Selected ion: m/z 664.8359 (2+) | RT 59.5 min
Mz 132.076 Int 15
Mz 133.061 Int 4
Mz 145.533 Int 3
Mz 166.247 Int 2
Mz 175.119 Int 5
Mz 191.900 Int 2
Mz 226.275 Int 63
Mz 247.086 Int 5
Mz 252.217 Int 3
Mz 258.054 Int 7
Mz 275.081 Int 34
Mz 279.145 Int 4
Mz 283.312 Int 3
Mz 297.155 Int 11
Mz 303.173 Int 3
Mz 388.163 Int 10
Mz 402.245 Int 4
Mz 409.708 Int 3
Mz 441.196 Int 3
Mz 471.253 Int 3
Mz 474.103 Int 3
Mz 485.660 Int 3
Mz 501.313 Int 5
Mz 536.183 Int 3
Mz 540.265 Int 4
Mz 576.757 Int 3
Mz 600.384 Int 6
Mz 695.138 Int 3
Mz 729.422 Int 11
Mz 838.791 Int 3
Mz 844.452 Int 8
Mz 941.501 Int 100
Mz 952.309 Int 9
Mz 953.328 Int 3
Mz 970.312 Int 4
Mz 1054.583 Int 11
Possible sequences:
  NC[Carbamidomethyl]LPDEVVVQR (very high, 99%)
Mods: carbamidomethylation on C2
Formula: C55H93N17O19S
Precursor error: +1.4 ppm
Intensity explained: 60%
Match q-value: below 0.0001
Residues the ladder does not order: N1-C2
Assignments:
y_8	941.501
b_2	275.081
y_9	1054.583
y_6	729.422
b_3	388.163
y_7	844.452
b_2-NH3	258.054
y_5	600.384
a_2	247.086
y_4	501.313
y_1	175.119
PDEVV internal	540.265
y_3	402.245
y_8(2+)	471.253
PDEV internal	441.196
y_2	303.173

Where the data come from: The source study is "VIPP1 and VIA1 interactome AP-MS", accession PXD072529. The study's record names Synechocystis sp. PCC 6803 and Chlamydomonas reinhardtii. Conditions of this sample: extract: co-immunoprecipitation eluate, in-gel trypsin digest. Protease for the digest: trypsin. MS2 fragmentation method: HCD.